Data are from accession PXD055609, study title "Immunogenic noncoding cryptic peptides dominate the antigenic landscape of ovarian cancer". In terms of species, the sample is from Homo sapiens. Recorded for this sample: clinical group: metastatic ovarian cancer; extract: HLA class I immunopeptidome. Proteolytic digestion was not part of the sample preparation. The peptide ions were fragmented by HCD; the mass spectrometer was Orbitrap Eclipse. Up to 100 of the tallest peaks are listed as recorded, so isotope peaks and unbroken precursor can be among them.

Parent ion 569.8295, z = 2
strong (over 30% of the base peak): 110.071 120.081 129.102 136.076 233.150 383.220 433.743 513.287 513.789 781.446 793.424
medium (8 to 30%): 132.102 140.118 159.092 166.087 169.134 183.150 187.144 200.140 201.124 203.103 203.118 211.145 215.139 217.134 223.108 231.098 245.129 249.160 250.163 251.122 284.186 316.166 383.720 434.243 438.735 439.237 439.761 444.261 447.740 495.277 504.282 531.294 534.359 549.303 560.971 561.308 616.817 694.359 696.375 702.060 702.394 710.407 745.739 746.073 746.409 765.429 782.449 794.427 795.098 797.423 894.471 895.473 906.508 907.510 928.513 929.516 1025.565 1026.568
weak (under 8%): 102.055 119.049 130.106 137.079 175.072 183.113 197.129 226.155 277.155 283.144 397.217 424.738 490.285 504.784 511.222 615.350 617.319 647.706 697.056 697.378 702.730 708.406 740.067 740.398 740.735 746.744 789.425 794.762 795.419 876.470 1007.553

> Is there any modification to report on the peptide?
No reportable modification.

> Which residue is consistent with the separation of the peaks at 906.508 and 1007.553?
The spacing of 101.045 matches threonine (T), whose residue mass is 101.048.

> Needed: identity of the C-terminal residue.
It is leucine or isoleucine (L/I).

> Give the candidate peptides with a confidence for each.
IPFAKSYVTL - 99%

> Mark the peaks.
132.102  y1
233.150  y2
495.277  y4
710.407  y6
781.446  y7
928.513  y8
1025.565  y9
513.287  y9²⁺
211.145  b2
906.508  b8
1007.553  b9
504.282  b9²⁺
215.139  y2-H2O
789.425  b7-H2O
183.150  a2
316.166  int. PFA
434.243  int. FAKS
444.261  int. PFAK
531.294  int. PFAKS
694.359  int. PFAKSY
120.081  imm F
136.076  imm Y
137.079  imm Y 13C
504.784  b9²⁺ 13C
513.789  y9²⁺ 13C
782.449  y7 13C
907.510  b8 13C
929.516  y8 13C
1026.568  y9 13C

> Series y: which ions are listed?
y1, y2, y4, y6, y7, y8 and y9.

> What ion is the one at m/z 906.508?
m/z 906.508 is identified as b8, representing the first 8 residues (IPFAKSYV), charge 1+.